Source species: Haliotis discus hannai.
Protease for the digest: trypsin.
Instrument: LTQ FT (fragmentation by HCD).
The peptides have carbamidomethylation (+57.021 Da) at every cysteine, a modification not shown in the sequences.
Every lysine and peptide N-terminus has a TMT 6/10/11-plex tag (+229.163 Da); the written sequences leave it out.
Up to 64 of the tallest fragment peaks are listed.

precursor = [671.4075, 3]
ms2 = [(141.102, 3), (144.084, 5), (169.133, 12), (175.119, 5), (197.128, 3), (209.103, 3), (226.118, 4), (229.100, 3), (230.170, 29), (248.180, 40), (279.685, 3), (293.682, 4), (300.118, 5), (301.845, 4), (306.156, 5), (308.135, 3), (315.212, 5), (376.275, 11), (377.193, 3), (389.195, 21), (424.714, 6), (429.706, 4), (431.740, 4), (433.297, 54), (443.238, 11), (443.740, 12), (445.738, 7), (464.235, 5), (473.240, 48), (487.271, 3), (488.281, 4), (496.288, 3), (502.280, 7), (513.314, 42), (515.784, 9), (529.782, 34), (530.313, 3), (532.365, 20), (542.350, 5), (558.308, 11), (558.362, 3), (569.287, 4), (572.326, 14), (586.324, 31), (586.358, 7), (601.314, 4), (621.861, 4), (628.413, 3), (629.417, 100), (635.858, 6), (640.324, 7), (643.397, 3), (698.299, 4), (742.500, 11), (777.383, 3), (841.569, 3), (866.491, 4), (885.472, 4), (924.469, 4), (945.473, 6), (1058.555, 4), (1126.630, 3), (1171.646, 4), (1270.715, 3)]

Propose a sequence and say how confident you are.
PAHASHDILVIPVGK
Estimated probability: 99%

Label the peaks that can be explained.
- PV-CO internal, 169.133
- PV internal, 197.128
- AH internal, 209.103
- cleaved tag, 230.170
- y4++, 315.212
- y1+, 376.275
- y2+, 433.297
- b7-H2O++, 464.235
- b7++, 473.240
- b8++, 529.782
- y3+, 532.365
- b9++, 586.324
- y4+, 629.417
- b10++, 635.858
- y5+, 742.500
- y6+, 841.569
- b7+, 945.473
- b8+, 1058.555
- b9+, 1171.646
- b10+, 1270.715

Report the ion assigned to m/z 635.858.
m/z 635.858, ion b10++, the first 10 residues (PAHASHDILV), charge 2+.

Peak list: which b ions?
b7, b8, b9 and b10.

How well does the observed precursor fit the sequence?
m/z calculated: 671.4068. Resulting error: +1.1 ppm.

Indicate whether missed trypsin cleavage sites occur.
No site was missed.